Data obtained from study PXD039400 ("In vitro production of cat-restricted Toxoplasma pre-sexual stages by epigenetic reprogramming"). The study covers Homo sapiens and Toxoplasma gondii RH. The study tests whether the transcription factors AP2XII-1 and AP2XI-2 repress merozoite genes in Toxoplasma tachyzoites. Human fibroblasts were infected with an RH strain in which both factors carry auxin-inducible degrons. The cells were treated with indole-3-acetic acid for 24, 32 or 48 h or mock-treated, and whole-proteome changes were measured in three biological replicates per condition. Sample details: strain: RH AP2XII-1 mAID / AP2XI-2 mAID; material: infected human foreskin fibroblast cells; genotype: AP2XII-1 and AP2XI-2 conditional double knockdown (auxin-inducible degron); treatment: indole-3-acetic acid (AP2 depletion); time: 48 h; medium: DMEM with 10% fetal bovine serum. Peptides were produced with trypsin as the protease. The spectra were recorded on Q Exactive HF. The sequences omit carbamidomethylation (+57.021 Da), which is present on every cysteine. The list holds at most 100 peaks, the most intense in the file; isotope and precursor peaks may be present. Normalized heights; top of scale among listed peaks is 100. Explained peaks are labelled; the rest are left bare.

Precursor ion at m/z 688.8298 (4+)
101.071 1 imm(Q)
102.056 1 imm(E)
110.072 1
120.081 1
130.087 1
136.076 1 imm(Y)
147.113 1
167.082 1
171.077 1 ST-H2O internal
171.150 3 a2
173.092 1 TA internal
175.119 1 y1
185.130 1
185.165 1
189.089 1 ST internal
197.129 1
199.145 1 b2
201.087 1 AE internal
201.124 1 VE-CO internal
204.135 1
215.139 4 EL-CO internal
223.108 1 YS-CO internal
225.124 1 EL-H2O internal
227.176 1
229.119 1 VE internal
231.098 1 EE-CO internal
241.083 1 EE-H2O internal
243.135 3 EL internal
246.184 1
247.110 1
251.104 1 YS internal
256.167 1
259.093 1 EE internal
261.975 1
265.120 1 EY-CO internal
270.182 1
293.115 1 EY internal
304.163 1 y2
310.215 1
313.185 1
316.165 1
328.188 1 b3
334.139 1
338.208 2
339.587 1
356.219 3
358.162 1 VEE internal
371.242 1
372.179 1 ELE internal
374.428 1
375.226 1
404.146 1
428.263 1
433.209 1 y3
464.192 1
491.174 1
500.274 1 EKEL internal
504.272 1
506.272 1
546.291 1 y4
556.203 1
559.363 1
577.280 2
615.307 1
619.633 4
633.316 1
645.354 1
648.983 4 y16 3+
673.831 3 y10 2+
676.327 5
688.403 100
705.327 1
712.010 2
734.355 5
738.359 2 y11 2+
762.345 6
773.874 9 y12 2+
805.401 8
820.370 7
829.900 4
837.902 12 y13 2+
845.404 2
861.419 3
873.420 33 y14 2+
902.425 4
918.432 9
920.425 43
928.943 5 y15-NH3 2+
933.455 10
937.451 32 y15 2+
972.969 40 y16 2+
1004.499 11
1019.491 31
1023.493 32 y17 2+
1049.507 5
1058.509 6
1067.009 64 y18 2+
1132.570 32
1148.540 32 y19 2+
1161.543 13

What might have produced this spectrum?
VVEEYSTAQAQAEREEEKELEER, 0.99

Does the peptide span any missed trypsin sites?
After R14 and K18; 2 in total.

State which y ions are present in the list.
y1, y2, y3, y4, y10, y11, y12, y13, y14, y15, y16, y17, y18 and y19.